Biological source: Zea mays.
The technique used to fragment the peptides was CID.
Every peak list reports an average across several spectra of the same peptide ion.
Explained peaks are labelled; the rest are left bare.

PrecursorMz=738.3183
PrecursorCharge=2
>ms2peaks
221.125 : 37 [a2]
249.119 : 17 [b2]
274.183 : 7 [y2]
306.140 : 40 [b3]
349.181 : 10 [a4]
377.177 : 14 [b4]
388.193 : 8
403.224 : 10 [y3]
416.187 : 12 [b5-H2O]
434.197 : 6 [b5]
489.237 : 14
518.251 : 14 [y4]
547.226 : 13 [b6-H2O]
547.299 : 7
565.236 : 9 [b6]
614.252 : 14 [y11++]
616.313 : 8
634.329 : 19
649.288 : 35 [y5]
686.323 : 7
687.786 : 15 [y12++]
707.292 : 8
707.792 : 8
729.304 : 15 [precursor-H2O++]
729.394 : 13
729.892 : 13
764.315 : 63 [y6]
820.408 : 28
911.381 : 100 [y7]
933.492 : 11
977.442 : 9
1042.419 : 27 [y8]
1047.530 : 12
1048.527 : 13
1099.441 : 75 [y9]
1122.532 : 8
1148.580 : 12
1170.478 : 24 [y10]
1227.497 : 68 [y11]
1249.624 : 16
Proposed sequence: TFGAGMFDMDEVR, very strong, 99%
PTMs: none; Molecular formula: C63H94N16O21S2; Calculated mass: 1474.6221 Da; Explained intensity: 75%; Bond coverage: 11 of 12